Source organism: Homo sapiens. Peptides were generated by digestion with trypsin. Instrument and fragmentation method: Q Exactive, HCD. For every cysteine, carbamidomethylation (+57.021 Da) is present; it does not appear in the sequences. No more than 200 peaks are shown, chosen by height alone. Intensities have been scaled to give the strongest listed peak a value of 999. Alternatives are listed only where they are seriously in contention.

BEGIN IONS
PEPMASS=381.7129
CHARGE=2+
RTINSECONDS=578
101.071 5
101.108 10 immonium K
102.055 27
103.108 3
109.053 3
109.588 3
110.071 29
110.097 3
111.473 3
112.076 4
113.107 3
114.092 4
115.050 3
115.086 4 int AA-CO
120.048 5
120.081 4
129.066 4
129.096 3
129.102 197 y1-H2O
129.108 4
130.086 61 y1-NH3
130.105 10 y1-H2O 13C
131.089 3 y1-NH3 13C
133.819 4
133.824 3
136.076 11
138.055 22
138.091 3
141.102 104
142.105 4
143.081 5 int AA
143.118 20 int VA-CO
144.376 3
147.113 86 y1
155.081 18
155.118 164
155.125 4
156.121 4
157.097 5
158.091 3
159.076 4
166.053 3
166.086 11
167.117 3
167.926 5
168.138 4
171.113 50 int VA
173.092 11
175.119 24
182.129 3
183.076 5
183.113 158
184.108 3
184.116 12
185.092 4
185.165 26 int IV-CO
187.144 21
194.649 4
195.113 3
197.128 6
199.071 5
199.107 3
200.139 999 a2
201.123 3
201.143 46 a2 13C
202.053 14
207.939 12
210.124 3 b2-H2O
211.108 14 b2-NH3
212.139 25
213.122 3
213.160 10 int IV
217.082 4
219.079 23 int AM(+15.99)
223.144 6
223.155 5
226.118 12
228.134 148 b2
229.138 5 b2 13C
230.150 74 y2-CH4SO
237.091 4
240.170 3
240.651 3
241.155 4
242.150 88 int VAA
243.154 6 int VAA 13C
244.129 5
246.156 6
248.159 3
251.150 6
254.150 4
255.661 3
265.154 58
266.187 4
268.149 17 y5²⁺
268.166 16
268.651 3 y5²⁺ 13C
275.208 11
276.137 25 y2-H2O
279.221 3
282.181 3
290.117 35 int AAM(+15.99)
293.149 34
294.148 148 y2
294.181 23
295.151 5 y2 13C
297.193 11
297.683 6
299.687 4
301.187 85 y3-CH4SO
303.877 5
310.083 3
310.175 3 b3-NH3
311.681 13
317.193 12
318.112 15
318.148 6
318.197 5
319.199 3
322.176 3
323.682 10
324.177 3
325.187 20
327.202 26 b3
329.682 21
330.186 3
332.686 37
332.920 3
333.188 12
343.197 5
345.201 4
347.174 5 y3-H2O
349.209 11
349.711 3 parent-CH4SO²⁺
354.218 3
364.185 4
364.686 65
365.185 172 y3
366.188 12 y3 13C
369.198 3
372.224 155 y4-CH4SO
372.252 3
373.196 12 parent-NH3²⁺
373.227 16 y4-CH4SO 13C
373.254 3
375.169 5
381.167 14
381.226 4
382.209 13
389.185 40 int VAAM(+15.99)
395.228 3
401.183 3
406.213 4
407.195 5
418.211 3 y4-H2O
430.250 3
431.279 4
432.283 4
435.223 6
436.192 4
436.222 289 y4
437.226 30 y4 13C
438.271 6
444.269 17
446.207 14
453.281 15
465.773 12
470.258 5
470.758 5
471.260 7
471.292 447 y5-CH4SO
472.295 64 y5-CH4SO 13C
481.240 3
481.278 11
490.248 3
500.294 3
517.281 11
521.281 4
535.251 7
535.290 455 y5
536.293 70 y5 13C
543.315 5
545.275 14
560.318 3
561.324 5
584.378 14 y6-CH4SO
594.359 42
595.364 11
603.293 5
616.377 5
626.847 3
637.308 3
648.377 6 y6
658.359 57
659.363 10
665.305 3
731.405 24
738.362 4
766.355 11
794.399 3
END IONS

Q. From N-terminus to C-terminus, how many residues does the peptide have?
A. It contains 7 residues.

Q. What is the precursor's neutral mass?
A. Neutral mass = 2 × (m/z − 1.00728) = 761.411 Da.

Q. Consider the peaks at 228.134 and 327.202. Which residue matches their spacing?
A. A difference of 99.068 is observed; it matches valine (V), residue mass 99.068.

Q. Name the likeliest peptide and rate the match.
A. NIVAAM(+15.99)K (confidence 0.99)

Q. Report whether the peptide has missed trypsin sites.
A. Missed cleavages: none.